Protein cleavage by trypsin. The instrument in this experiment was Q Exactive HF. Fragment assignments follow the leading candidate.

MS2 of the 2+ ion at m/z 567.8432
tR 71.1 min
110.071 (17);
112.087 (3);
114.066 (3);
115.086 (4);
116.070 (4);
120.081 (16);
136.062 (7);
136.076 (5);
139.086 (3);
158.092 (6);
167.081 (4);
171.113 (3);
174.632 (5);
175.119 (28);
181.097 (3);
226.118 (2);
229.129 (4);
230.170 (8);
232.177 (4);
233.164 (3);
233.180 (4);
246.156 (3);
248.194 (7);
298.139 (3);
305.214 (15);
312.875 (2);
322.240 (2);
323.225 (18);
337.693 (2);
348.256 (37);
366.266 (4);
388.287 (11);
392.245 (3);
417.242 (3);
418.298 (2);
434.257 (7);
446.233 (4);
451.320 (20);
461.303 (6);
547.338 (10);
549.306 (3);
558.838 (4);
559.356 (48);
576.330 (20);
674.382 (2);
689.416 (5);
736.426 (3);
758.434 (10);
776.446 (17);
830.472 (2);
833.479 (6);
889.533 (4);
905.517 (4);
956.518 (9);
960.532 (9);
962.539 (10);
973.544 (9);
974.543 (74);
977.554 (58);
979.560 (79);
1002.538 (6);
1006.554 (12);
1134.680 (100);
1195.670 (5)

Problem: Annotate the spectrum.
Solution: Imm-R-NH3 112.087, y1-NH3 158.092, y1 175.119, y2-NH3 229.129, y2 246.156, tag ion 305.214, y6^2 337.693, b2 461.303, p-H2O^2 558.838, y5 559.356, b3 576.330, y6 674.382, b4 689.416, b5-H2O 758.434, b5 776.446, b6 889.533, p 1134.680

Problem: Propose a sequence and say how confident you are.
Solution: (tmtpro)-GVDLSLAR, firm, 99%

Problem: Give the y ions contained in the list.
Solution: y1, y2, y5 and y6.

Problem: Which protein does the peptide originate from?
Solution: Calcium/calmodulin-dependent protein kinase kinase 2 (Camkk2, O88831), residues 62 to 69.

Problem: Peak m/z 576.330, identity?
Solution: It is b3 at m/z 576.330: the first 3 residues (GVD), charge 1+.